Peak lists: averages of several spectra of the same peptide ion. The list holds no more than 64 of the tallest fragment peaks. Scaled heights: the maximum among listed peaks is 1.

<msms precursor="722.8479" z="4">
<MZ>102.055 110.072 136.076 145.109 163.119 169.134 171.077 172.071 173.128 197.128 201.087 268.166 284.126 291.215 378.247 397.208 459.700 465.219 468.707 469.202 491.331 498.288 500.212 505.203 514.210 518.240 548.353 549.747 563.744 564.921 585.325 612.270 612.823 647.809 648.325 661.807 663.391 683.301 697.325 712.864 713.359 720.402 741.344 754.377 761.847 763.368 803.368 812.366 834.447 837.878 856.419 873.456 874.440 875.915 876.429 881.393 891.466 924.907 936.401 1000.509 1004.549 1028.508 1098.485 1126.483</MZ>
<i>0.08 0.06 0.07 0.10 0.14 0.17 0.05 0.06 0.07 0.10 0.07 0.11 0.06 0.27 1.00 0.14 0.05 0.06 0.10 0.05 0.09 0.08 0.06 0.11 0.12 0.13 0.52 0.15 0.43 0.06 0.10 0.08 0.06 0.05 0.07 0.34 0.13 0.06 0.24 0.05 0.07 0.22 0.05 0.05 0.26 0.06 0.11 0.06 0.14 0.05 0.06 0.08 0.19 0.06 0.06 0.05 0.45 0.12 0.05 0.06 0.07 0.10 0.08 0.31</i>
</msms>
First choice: [+144.1021]-RQSS[+79.9663]PSC[+57.0215]VPVAETSSSIGNGDGISK[+144.1021]
Probability correct: 70%
Not ruled out: [+144.1021]-RQS[+79.9663]SPSC[+57.0215]VPVAETSSSIGNGDGISK[+144.1021] (prob. 20%)
Protein match: Mitogen-activated protein kinase kinase kinase kinase 5 (Map4k5, Q8BPM2)
Location: 431-455
Species: Mus musculus
Fragment ions under the best match: [(378.247, "y2+"), (548.353, "y4+"), (891.466, "y8+"), (563.744, "b8++"), (661.807, "b10++"), (1126.483, "b8+"), (291.215, "y1+"), (761.847, "b12++"), (697.325, "b11++"), (720.402, "y6+"), (874.440, "y8-NH3+"), (169.134, "internal-VP-CO"), (834.447, "y7+"), (397.208, "internal-PVAE"), (514.210, "b7++"), (803.368, "b13-H2O++"), (268.166, "internal-PVA"), (505.203, "b7-H2O++"), (197.128, "internal-VP"), (1028.508, "b8-H3PO4+"), (145.109, "intact tag"), (585.325, "b4-H3PO4+"), (491.331, "y3+"), (498.288, "b3-H2O+"), (612.270, "b9++"), (102.055, "imm E"), (873.456, "y8-H2O+"), (1098.485, "a8+"), (1004.549, "y9+"), (201.087, "internal-AE"), (713.359, "b12-H3PO4++ isotope"), (172.071, "internal-GN"), (683.301, "b4+"), (812.366, "b13++"), (612.823, "b10-H3PO4++"), (465.219, "b7-H3PO4++"), (712.864, "b12-H3PO4++")]

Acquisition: The sample was obtained from Mus musculus. Dissociation method: HCD.